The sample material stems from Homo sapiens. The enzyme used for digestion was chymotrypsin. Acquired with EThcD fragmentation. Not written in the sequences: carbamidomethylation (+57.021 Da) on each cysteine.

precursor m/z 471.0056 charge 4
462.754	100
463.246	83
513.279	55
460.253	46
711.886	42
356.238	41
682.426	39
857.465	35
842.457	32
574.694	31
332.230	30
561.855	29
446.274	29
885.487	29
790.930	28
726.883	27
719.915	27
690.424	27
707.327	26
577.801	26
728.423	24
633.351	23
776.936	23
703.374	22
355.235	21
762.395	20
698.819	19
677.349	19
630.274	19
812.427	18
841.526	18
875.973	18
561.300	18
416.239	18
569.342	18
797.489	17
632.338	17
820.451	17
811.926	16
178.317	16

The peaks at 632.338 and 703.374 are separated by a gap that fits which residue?
A difference of 71.036 is observed; it matches alanine (A), residue mass 71.037.

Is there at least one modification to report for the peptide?
Modifications to report: none.

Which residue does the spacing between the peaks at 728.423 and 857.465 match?
Here the gap is 129.042, a match for glutamate (E) with its residue mass of 129.043.

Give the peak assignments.
416.239  c8 2+
446.274  y3
460.253  c4
513.279  c10 2+
561.300  c5
577.801  c11 2+
632.338  c6
677.349  c13 2+
703.374  c7
711.886  z13 2+
726.883  c14 2+
728.423  z6
790.930  c15 2+
811.926  z15 2+
812.427  z15 2+ isotope
857.465  z7
875.973  z16 2+

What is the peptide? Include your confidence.
NKAETAAKHGEAQVKIW (99%)

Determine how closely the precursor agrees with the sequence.
The mass error is +1.5 ppm, as the calculated m/z is 471.0049.

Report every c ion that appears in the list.
c4, c5, c6, c7, c8, c10, c11, c13, c14 and c15.

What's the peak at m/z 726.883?
Peak m/z 726.883 -> c14 2+: the first 14 residues (NKAETAAKHGEAQV), charge 2+.